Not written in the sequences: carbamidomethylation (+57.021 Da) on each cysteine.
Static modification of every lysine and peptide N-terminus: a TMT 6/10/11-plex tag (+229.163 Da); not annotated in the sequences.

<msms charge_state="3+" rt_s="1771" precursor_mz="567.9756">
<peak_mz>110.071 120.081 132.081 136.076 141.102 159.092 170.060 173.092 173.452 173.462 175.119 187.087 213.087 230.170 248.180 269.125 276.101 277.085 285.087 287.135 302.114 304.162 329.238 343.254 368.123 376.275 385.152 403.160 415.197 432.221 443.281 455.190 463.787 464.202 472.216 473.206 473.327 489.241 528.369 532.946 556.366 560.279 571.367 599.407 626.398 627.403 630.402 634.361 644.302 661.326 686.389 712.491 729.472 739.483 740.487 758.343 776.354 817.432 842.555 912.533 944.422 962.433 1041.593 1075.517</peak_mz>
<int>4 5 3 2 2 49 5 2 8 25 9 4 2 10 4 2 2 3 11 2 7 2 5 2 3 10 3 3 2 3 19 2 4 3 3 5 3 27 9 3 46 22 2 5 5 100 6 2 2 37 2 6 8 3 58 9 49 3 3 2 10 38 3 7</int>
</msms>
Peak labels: 175.119: y1 +R; 304.162: y2 +E; 432.221: y3 +Q; 489.241: y4 +G; 560.279: y5 +A; 661.326: y6 +T; 776.354: y7 +D; 962.433: y8 +W; 1075.517: y9 +I; 329.238: b1 +V; 443.281: b2 +N; 556.366: b3 +L; 627.403: b4 +A; 740.487: b5 +I; 1041.593: b7 +WD; 287.135: y2-NH3; 415.197: y3-NH3; 472.216: y4-NH3; 644.302: y6-NH3; 758.343: y7-H2O; 944.422: y8-H2O; 473.206: y8-NH3²⁺; 528.369: a3; 599.407: a4; 712.491: a5; 173.092: int(TA); 302.114: int(WD); 385.152: int(WDT-H2O); 403.160: int(WDT); 159.092: imm. W; 230.170: intact tag
Ranked matches:
1. VNLAIWDTAGQER: 99%
Formula: C72[13C]4H121N20[15N]O23 | Calculated monoisotopic mass: 1700.9049 Da | Mass error: +0.1 ppm | Share of listed intensity explained: 79% | Cleavages seen: 12 of 12 | Protein match: Ras-related protein Rab-21 (RAB21, Q9UL25) | Taxon: Homo sapiens | Neutral mass: 1700.905 Da | Order not fixed by the main ion series: none

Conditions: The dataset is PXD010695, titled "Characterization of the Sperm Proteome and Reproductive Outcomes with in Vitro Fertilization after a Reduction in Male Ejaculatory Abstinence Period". Source species: Homo sapiens. The enzyme used for digestion was trypsin. Mass spectrometer: Orbitrap Fusion. Fragmentation method: HCD.